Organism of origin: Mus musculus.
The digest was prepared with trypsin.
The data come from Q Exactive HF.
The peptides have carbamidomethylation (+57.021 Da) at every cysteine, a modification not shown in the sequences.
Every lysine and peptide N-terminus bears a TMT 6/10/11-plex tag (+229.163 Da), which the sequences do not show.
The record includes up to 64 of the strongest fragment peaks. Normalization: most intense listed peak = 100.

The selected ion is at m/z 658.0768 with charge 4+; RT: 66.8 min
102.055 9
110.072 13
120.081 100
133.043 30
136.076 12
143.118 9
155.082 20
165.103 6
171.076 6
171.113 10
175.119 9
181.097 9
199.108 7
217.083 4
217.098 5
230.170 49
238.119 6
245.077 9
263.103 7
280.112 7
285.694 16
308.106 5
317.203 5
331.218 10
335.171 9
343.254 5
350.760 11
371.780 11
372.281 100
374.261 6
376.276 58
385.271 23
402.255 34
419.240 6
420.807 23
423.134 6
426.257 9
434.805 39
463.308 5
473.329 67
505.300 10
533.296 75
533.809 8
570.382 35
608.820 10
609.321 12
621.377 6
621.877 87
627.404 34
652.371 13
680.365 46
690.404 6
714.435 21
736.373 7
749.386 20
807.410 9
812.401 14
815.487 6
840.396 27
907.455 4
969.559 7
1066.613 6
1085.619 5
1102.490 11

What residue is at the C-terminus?
K, lysine.

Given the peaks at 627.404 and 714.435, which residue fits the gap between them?
It works out to 87.031, which fits serine (S) (residue mass 87.032).

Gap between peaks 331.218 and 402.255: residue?
A residue mass of 71.037, that of alanine (A), matches the observed gap of 71.037.

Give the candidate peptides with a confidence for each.
TAMFCFDEGSSTPGPTSGPPK - 0.99

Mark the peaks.
120.081	F immonium
533.296	b3
473.329	y2
376.276	y1
230.170	intact tag
680.365	b4
570.382	y3
627.404	y4
402.255	b2
133.043	C(cam) immonium
840.396	b5
714.435	y5
155.082	internal PG
285.694	y3^2
812.401	a5
652.371	a4
1102.490	b7
171.113	internal TP-CO
331.218	b1
505.300	a3
102.055	E immonium
245.077	internal DE
181.097	internal TP-H2O
533.809	y9^2
263.103	internal FD
199.108	internal TP
280.112	internal FC-CO
969.559	y8
815.487	y6
423.134	internal CFD
1066.613	y9
374.261	a2
308.106	internal FC
217.083	internal DE-CO

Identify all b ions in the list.
b1, b2, b3, b4, b5 and b7.

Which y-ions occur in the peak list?
y1, y2, y3, y4, y5, y6, y8 and y9.

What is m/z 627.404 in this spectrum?
Ion: y4. m/z: 627.404. Corresponds to the last 4 residues (GPPK), charge 1+.

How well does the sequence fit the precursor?
The m/z should be 658.0724 in theory, so the error is +6.7 ppm.